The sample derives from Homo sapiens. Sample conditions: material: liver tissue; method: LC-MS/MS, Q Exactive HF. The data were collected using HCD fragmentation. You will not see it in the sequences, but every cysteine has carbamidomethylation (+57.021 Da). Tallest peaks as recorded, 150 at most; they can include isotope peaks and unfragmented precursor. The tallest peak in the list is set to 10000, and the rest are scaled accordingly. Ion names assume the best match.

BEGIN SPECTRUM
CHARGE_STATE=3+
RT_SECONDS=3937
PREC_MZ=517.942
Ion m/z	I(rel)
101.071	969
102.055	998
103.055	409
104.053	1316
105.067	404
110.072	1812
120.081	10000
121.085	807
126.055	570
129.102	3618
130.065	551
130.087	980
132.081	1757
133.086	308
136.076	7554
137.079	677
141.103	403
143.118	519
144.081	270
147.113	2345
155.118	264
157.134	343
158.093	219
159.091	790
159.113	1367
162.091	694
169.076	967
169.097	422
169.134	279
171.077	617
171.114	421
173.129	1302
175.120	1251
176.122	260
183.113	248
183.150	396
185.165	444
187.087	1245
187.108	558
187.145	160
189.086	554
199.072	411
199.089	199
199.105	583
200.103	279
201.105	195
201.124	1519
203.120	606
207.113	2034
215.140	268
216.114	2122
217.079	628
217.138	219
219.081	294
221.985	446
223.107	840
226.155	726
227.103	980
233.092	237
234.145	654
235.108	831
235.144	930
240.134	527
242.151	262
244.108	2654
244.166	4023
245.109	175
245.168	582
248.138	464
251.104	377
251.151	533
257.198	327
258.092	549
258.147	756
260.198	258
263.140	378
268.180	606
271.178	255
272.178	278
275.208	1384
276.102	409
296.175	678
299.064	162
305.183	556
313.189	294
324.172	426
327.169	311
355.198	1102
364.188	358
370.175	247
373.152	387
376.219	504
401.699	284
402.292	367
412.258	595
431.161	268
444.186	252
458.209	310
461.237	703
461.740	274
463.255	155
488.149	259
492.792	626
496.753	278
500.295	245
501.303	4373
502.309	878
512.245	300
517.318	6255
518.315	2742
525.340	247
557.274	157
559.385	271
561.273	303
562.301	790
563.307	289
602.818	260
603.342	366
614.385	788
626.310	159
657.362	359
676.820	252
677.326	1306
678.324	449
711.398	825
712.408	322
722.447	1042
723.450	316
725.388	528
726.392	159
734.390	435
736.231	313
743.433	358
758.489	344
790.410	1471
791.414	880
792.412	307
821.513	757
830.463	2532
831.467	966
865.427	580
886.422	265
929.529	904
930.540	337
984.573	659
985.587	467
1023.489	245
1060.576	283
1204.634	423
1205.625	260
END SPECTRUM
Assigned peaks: imm. F (120.081), y4+ (501.303), y1-H2O+ (129.102), y7+ (830.463), y1+ (147.113), a2+ (207.113), y2+ (275.208), imm. M (104.053), internal PEK (355.198), imm. E (102.055), y1-NH3+ (130.087), y7+ M+1 (831.467), y8+ (929.529), y4+ M+1 (502.309), b2+ (235.108), imm. F M+1 (121.085), y5+ (614.385), internal SLG (258.147), internal GSM-H2O (258.092), internal SLG-H2O (240.134), y11+ (1204.634), internal GSM (276.102), y6+ (743.433), y8+ M+1 (930.540), y2-H2O+ (257.198), y9+ (1060.576), y4-H2O++ (242.151), y11++ (602.818)
Top hit: FSLGSMVSEIPEKK (99%)
Molecular formula: C69H114N16O22S | Calculated mass: 1550.8014 Da | Intensity explained: 32% | Bond coverage: 10 of 13 | Order not shown by the fragments: F1-S2, G4-S5, P11-E12